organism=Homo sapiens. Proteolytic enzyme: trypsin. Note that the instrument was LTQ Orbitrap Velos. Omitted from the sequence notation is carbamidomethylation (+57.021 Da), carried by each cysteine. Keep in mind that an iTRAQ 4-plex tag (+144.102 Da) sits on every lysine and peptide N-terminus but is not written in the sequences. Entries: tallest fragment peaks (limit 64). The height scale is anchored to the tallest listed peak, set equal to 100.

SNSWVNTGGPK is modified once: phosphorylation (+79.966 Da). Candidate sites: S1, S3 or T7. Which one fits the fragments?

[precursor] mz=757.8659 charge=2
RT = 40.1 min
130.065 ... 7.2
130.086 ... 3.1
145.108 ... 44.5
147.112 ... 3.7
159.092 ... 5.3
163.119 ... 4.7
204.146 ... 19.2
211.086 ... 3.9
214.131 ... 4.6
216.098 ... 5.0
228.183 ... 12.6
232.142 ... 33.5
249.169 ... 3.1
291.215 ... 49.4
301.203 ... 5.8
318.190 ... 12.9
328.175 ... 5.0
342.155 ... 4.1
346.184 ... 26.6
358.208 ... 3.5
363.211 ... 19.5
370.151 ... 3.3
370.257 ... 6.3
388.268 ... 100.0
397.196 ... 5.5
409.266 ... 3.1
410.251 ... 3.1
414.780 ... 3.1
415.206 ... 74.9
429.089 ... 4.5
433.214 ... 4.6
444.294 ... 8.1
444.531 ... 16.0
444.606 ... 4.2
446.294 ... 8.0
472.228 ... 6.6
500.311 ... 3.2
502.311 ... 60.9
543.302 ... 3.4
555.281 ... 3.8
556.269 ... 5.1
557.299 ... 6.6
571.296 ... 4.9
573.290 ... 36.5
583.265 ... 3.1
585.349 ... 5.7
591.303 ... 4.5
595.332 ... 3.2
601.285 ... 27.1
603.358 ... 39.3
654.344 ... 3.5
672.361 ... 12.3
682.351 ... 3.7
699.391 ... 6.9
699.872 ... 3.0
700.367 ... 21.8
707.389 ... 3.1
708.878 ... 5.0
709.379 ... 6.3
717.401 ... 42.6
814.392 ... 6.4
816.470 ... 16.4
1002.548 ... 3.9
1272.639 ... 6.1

The site is S3: SNS(ph)WVNTGGPK. Localization to S3 is in line with b1 at 232.142 and b2 at 346.184; localization to S1 is not. y5 at 603.358, y6 at 717.401 and y7 at 816.470: consistent with S3, not with T7.

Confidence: 0.99
Ion assignments:
mz,ion
145.108,whole tag
159.092,immonium W
204.146,a1
216.098,internal NT
232.142,b1
291.215,y1
318.190,a2
328.175,b2-H2O
346.184,b2
370.257,y2-H2O
388.268,y2
415.206,b3-H3PO4
502.311,y4
585.349,y5-H2O
601.285,b4-H3PO4
603.358,y5
699.391,y6-H2O
708.878,precursor-H3PO4++
709.379,precursor-H3PO4++ M+1
717.401,y6
814.392,b6-H3PO4
816.470,y7
1002.548,y8